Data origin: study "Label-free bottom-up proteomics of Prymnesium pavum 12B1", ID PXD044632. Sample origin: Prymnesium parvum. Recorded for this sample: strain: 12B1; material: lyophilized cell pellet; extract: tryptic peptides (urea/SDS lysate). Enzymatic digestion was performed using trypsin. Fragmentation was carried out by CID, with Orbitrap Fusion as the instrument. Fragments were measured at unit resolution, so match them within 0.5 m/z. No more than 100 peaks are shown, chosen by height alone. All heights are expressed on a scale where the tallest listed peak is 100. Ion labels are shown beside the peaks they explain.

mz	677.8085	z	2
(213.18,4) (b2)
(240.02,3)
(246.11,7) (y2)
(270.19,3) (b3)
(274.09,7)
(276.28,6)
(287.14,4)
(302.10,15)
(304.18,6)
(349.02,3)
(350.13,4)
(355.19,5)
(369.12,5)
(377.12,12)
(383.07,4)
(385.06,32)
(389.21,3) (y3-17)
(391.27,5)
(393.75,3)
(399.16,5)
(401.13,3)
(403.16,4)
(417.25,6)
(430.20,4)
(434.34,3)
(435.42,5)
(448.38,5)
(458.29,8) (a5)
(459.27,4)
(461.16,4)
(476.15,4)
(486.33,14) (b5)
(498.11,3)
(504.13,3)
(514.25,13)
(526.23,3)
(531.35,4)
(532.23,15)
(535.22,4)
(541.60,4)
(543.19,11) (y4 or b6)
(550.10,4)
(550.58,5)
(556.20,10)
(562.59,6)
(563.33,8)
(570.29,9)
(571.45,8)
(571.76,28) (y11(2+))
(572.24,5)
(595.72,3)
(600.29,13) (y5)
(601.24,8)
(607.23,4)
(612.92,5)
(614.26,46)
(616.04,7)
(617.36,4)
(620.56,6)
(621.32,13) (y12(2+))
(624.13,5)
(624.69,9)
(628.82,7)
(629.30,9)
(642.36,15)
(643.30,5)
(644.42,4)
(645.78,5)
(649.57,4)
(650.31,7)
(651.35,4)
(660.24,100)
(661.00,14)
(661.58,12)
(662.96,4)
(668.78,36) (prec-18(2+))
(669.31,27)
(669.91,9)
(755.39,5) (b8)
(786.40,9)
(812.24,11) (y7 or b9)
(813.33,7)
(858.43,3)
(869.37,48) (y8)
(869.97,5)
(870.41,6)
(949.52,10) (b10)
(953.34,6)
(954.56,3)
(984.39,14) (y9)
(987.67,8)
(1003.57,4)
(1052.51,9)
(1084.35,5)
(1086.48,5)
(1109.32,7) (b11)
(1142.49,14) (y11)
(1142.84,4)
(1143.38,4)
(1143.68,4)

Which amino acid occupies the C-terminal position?
R (arginine).

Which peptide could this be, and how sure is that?
IVGTDGPDGHC[Carbamidomethyl]AR
Confidence: firm
Other possibilities: none found

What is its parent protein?
C-type lectin domain-containing protein (AB1Y20_004482, A0AB34IWJ8), residues 128 to 140.

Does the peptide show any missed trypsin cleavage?
No, none.